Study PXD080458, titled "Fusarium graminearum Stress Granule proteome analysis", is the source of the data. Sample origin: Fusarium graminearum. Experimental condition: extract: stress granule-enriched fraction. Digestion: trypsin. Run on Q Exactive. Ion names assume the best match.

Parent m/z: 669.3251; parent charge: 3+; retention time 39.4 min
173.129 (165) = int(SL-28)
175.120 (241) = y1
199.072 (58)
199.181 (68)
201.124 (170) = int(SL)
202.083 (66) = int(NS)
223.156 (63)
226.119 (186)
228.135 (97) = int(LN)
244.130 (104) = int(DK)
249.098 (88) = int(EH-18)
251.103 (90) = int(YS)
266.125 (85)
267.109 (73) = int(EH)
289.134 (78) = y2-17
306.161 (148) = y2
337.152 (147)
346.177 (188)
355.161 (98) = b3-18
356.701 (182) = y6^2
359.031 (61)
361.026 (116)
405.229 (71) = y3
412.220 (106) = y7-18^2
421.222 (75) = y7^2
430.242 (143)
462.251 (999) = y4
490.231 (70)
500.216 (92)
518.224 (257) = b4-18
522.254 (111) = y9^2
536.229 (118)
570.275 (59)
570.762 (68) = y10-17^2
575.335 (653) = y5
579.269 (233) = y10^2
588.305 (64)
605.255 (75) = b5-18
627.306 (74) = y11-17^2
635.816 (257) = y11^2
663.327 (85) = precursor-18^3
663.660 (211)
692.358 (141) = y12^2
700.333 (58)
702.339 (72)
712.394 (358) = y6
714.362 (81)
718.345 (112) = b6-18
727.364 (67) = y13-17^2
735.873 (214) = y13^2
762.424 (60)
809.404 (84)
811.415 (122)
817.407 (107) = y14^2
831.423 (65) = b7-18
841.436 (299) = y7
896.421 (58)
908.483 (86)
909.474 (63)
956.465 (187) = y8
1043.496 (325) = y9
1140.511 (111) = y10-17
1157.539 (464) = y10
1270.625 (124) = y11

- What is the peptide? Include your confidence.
  EDKYSLLNSDEHIGVMR (firm, 99%)

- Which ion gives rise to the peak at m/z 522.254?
  m/z 522.254 represents y9^2, namely the last 9 residues (SDEHIGVMR), charge 2+.